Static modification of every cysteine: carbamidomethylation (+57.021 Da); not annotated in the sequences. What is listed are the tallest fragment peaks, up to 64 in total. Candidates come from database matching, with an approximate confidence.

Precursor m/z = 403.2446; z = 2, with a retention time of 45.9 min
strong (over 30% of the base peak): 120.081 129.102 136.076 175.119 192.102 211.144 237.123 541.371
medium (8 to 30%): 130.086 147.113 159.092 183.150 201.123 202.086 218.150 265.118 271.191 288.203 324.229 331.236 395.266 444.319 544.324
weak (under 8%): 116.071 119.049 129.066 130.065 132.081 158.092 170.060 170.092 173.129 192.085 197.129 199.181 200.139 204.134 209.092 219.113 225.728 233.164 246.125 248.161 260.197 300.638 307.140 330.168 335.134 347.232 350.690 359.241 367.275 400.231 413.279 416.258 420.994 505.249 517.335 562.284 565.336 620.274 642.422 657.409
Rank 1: YTPLLAK
Confidence: 0.99
Chemical formula: C39H64N8O10
Monoisotopic mass: 804.4745 Da
Explained intensity: 59%
Bonds covered: 6 of 6
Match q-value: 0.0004
From protein: Uncharacterized protein (A0A3Q7FER2)
Neutral mass: 804.475 Da
Peak assignments: 147.113 -> y1, 218.150 -> y2, 331.236 -> y3, 444.319 -> y4, 541.371 -> y5, 271.191 -> y5 2+, 642.422 -> y6, 265.118 -> b2, 129.102 -> y1-H2O, 130.086 -> y1-NH3, 200.139 -> y2-H2O, 201.123 -> y2-NH3, 237.123 -> a2, 183.150 -> int(PL-CO), 211.144 -> int(PL), 324.229 -> int(PLL), 395.266 -> int(PLLA), 136.076 -> Imm-Y

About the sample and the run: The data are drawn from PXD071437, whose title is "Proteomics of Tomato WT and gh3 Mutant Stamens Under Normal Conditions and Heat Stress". The analysed material came from Solanum lycopersicum. Recorded for this sample: strain: Micro-Tom; material: stamens from 10 mm floral buds. Peptides were generated by digestion with trypsin. MS/MS acquired on Q Exactive.